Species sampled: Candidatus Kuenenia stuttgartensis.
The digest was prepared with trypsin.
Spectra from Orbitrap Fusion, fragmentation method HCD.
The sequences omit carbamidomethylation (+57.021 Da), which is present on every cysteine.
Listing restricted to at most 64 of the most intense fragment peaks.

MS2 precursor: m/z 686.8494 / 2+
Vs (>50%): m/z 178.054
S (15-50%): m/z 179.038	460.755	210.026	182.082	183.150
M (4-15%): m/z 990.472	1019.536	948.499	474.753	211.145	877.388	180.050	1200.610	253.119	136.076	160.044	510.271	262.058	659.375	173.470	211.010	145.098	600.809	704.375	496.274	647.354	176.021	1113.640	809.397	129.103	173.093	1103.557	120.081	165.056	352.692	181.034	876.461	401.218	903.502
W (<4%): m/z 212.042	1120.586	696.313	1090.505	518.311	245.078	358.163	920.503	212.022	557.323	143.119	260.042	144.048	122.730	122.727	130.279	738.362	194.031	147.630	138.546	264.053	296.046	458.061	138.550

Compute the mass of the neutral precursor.
That works out to 1371.684 Da: (m/z − 1.00728) × 2.

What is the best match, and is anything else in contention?
ATPLLGHEGPFAY
Posterior probability: 99%
Next best: n/a

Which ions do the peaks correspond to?
120.081  immonium F
136.076  immonium Y
145.098  a2
173.093  b2
182.082  y1
253.119  y2
401.218  b8-H2O++
518.311  internal PLLGH
600.809  y11++
647.354  internal PLLGHE
876.461  b9
877.388  y8
990.472  y9
1103.557  y10
1120.586  b11
1200.610  y11